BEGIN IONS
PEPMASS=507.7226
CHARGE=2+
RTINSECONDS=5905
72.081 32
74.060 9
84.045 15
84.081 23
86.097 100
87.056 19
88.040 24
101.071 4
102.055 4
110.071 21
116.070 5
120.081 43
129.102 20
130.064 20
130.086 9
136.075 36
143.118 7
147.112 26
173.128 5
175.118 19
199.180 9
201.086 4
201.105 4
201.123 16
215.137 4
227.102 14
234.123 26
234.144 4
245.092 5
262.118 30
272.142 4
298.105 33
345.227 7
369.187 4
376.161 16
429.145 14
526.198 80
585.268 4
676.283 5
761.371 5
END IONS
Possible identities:
  NFNLPMC[+47.9847]K [90%]
Chemical formula: C42H67N11O14S2 | Calculated mass: 1013.4310 Da | Precursor mass error: -0.4 ppm | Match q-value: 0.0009 | From protein: Succinyl-CoA:3-ketoacid coenzyme A transferase 1, mitochondrial (Oxct1, Q9D0K2) | Protein's organism: Mus musculus
Ion assignments:
mz,ion
84.081,imm. K-NH3
86.097,imm. L/I
87.056,a_1
120.081,imm. F
129.102,y_1-H2O
130.086,y_1-NH3
147.112,y_1
234.123,a_2
245.092,b_2-NH3
262.118,b_2
298.105,y_2
376.161,b_3
429.145,y_3
526.198,y_4

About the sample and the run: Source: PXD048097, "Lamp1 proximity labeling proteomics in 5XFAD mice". Sample origin: Mus musculus. Proximity labeling proteomics was used to identify the proteome of plaque-associated axonal spheroids in Alzheimer's disease model mice. Brain sections from 5XFAD mice were labeled using Lamp1 as the bait and compared with a control labeling reaction. Enzyme used for proteolysis: trypsin. Note that the data were acquired on Q Exactive with HCD fragmentation.